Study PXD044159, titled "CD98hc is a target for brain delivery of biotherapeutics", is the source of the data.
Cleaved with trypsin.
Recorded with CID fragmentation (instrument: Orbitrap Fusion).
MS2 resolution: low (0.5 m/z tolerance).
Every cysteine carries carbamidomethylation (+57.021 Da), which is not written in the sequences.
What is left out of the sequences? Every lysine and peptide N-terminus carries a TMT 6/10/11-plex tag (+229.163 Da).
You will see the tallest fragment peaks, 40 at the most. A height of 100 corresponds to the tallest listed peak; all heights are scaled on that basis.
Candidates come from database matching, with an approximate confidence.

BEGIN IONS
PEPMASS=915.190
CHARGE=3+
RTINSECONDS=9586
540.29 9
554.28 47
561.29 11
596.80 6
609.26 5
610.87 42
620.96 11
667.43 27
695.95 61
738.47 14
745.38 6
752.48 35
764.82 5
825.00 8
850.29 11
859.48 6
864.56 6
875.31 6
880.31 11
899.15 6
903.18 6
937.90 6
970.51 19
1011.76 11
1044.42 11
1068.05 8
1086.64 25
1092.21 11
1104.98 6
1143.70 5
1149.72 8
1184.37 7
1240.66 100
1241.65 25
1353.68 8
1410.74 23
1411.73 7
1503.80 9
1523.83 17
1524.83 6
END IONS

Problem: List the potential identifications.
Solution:
1. FALPSPQHILGLPVGQHIYLSAR (confidence 99%)

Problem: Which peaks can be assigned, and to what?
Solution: b8++ at 554.28 | b3 at 561.29 | y5 at 609.26 | b9++ at 610.87 | y11++ at 620.96 | b10++ at 667.43 | b11++ at 695.95 | b5 at 745.38 | b12++ at 752.48 | b14++ at 850.29 | y7 at 859.48 | b7 at 970.51 | b17++ at 1011.76 | y9 at 1044.42 | b18++ at 1068.05 | y20++ at 1092.21 | y10 at 1143.70 | b19++ at 1149.72 | y22++ at 1184.37 | y11 at 1240.66 | y11 iso1 at 1241.65 | y12 at 1353.68 | y13 at 1410.74 | y13 iso1 at 1411.73 | b12 at 1503.80 | y14 at 1523.83 | y14 iso1 at 1524.83

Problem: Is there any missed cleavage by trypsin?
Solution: None present.

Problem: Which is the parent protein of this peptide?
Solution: NADH-cytochrome b5 reductase 3 (CYB5R3, P00387), residues 62 to 84.

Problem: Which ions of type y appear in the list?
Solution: y5, y7, y9, y10, y11, y12, y13, y14, y20 and y22.

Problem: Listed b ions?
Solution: b3, b5, b7, b8, b9, b10, b11, b12, b14, b17, b18 and b19.